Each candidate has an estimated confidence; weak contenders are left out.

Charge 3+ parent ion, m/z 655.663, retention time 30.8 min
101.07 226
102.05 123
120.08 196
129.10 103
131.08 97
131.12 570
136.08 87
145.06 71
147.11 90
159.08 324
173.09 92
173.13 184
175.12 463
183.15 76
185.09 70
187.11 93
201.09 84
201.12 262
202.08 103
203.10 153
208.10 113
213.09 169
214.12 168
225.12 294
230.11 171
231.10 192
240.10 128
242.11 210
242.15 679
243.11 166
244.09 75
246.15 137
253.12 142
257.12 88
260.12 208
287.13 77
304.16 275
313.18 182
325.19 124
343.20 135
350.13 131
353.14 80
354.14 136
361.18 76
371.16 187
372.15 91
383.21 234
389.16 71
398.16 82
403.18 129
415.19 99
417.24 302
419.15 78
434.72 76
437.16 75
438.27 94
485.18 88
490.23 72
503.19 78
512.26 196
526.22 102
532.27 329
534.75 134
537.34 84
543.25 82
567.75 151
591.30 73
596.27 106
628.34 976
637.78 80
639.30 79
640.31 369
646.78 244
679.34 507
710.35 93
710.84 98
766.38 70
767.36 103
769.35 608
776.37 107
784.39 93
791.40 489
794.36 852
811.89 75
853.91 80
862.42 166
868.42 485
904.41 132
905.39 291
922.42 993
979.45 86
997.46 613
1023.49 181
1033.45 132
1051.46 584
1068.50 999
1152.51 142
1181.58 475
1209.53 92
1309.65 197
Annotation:
ion	m/z
immonium Q	101.07
immonium E	102.05
y1	175.12
b2-NH3	225.12
b2	242.15
y2	246.15
internal-TAN	287.13
internal-QLA	313.18
b3-H2O	325.19
b3	343.20
y3	383.21
internal-QTAN	415.19
y7^2	434.72
y8-H2O^2	490.23
y4	512.26
y9^2	534.75
y10^2	591.30
b6-NH3	639.30
y5	640.31
y12-H2O^2	710.35
y12-NH3^2	710.84
b7-H2O	766.38
b7-NH3	767.36
y6	769.35
y13^2	776.37
b7	784.39
y14^2	811.89
y15-NH3^2	853.91
y15^2	862.42
y7	868.42
y8-H2O	979.45
y8	997.46
y9	1068.50
y10	1181.58
y11	1309.65
Rank 1: LQTANQQLAEVEQEHAR (confidence 99%)
Theoretical neutral mass: 1963.9712 Da | Share of listed intensity explained: 38% | Backbone bonds with an ion: 14 of 16 | From protein: Rootletin-like isoform X1 (LOC116290534, A0A6P8HCS5) | Position in protein: 1983-1999 | Residues the ladder does not order: L1-Q2, N5-Q6

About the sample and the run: The material is from Actinia fragacea. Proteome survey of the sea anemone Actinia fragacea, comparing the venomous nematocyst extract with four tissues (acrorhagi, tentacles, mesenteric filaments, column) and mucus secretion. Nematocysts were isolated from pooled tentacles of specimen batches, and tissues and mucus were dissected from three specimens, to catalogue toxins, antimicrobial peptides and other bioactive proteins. The sample: extract: SDT buffer protein extract, trypsin digest. Proteins were cut into peptides with trypsin. Fragmentation was carried out by HCD, with Q Exactive HF as the instrument.